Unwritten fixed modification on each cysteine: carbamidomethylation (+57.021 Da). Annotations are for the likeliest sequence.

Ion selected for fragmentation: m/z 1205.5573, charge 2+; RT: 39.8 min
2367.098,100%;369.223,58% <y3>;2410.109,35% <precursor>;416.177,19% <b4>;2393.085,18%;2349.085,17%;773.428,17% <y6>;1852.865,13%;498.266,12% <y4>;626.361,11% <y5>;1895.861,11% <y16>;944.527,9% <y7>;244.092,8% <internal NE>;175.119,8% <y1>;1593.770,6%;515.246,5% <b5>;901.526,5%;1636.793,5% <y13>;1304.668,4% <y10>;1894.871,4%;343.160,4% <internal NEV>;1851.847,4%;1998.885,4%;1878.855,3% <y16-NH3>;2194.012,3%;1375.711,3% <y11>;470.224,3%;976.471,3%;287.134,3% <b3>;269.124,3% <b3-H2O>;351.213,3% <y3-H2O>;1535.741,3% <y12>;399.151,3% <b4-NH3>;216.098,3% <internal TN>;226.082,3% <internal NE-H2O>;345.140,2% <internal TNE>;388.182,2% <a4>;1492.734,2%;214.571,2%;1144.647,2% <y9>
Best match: ATNEVGSDTCACTVK(+43.01)FKEPPR
Match confidence: 0.90
Other candidates: -
Chemical formula: C99H160N30O36S2
Monoisotopic mass: 2409.1053 Da
Error: -2.2 ppm
Matched intensity: 56%
Backbone bonds with an ion: 14 of 20
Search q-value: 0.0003
From protein: Titin (Ttn, A2ASS6)
Precursor neutral mass: 2409.100 Da

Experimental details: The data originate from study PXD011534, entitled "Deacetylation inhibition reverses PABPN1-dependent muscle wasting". The biological material was derived from Mus musculus. The sample: genotype: PABPN1 knockdown (shRNA); extract: acetyl-lysine peptide enrichment. Peptides were generated by digestion with trypsin. The peptides were measured on Q Exactive.